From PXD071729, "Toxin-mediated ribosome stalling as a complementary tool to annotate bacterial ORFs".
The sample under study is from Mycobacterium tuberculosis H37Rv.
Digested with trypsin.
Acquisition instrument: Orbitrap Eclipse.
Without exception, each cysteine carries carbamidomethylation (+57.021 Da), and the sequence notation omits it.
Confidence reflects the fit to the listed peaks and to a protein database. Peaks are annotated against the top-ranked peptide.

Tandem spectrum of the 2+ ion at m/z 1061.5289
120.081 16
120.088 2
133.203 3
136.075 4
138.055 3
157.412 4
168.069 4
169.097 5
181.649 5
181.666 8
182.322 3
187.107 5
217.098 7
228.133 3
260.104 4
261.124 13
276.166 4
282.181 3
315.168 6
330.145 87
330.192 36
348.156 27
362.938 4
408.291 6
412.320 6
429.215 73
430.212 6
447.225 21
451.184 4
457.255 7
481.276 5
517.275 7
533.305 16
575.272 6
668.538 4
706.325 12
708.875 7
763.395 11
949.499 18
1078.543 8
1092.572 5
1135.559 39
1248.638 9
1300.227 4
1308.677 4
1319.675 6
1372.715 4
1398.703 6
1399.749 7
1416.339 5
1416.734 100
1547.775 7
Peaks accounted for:
120.081,imm F
169.097,internal-PA
187.107,internal-SV
228.133,internal-VQ
261.124,b2
276.166,y2
282.181,internal-PAL
315.168,internal-SVQ
330.145,b3-H2O
348.156,b3
429.215,b4-H2O
447.225,b4
533.305,y5
706.325,b6
708.875,y14++
763.395,y7
949.499,y9
1078.543,y10
1135.559,y11
1248.638,y12
1319.675,y13
1416.734,y14
1547.775,y15
Proposed sequence: [Acetyl]-AFSVQMPALGESVTEGTVTR
Confidence: 99%
Share of listed intensity explained: 74%
Backbone bonds with an ion: 13 of 19
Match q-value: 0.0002
Order taken from the database: A1-F2, S12-V13, T14-E15, G16-V18, T19-R20